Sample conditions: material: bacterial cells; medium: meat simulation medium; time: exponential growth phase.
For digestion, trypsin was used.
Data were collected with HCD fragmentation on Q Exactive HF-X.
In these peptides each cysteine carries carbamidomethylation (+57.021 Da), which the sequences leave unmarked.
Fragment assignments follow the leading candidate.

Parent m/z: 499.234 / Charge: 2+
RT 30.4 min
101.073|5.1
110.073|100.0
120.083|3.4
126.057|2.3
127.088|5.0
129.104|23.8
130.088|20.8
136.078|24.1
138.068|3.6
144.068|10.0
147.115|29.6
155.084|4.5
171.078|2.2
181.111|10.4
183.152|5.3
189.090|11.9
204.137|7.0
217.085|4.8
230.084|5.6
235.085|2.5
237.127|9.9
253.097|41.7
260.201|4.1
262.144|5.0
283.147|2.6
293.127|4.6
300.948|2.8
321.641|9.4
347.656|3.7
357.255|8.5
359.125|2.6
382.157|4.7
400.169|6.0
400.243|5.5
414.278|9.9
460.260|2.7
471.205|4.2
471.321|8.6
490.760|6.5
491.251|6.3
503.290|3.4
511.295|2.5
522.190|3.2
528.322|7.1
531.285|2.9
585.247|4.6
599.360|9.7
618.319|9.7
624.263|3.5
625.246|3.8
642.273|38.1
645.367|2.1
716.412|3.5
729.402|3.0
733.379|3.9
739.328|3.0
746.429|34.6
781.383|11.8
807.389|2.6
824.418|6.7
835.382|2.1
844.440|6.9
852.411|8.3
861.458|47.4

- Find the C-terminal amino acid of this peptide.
  K (lysine).

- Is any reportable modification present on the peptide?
  No modifications to list.

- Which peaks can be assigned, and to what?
  imm. Q at 101.073 | y(1)-H2O at 129.104 | y(1)-NH3 at 130.088 | imm. Y at 136.078 | y(1) at 147.115 | a(2) at 189.090 | b(2) at 217.085 | y(2) at 260.201 | y(4) at 503.290 | y(5) at 618.319 | y(6) at 781.383

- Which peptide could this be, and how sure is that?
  {"DTYDDQIK": "almost certain, 98%"}

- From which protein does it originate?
  Secreted cell wall DL-endopeptidase (CNY62_05650, A0A1D2KLN8, Brochothrix thermosphacta), residues 26 to 33 (other genes whose proteins hold it: 1).

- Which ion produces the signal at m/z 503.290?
  m/z 503.290 = y(4); the last 4 residues (DQIK), charge 1+.

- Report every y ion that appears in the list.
  y1, y2, y4, y5 and y6.

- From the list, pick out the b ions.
  b2.